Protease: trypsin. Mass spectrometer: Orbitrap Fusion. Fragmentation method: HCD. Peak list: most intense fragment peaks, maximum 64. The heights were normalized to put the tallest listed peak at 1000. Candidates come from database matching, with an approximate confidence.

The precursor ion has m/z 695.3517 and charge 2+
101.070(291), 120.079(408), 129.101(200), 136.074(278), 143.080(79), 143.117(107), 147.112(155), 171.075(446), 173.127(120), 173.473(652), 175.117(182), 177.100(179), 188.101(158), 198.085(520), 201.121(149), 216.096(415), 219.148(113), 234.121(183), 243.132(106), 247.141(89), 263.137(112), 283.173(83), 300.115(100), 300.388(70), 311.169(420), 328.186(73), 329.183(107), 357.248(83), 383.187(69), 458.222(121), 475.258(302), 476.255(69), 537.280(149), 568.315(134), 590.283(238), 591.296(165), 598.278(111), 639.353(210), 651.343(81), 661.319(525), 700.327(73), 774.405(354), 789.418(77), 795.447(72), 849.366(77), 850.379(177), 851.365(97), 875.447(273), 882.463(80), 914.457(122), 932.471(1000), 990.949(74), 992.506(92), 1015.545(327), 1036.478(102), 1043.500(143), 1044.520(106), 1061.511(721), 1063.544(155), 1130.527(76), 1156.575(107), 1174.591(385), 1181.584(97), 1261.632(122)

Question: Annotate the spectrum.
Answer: {"y1": 175.117, "y4": 475.258, "y5": 590.283, "y6": 661.319, "y7": 774.405, "y8": 875.447, "y9": 932.471, "y10": 1061.511, "y11": 1174.591, "y12": 1261.632, "b2": 216.096, "b3": 329.183, "b4": 458.222, "y9-H2O": 914.457, "y10-H2O": 1043.500, "y11-H2O": 1156.575, "b2-H2O": 198.085, "b3-H2O": 311.169, "b6-H2O": 598.278, "a1": 101.070, "a2": 188.101, "int SL-CO": 173.127, "int SL": 201.121, "int LE": 243.132}

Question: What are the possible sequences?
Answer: [Carbamidomethyl]-ASLEGTLADTQAR
Est. probability: 85%

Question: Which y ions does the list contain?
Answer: y1, y4, y5, y6, y7, y8, y9, y10, y11 and y12.